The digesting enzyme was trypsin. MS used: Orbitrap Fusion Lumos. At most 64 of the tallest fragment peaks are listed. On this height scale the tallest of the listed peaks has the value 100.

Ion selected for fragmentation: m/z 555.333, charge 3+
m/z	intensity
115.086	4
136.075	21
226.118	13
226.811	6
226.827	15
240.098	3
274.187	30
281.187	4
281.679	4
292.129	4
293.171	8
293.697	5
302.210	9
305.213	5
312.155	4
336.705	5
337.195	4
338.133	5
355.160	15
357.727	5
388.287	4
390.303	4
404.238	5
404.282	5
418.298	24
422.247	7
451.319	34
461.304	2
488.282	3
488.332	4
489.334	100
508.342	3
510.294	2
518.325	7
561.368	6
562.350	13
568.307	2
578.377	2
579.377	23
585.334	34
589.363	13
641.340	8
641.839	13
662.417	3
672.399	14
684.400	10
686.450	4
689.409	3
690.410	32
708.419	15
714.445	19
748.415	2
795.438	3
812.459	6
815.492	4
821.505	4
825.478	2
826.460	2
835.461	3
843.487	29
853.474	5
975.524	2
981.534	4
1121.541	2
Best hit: (tmtpro)-LAPQELEQK(tmtpro)
Confidence: firm
Competing matches: none
Elemental formula: C62[13C]14H128N14[15N]4O22
Share of listed intensity explained: 53%
Bonds covered: 7 of 8
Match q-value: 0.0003
Precursor neutral mass: 1662.977 Da
Residues whose order the peaks leave open: P3-Q4
Explained peaks: 489.334 b2; 451.319 y1; 690.410 y3-18; 843.487 b5; 418.298 b1; 579.377 y2; 714.445 b4; 355.160 internal PQE; 708.419 y3; 562.350 y2-17; 226.118 internal PQ; 561.368 y2-18; 305.213 whole tag; 390.303 a1; 281.679 y2-17^2; 821.505 y4; 815.492 a5; 686.450 a4; 826.460 b5-17; 825.478 b5-18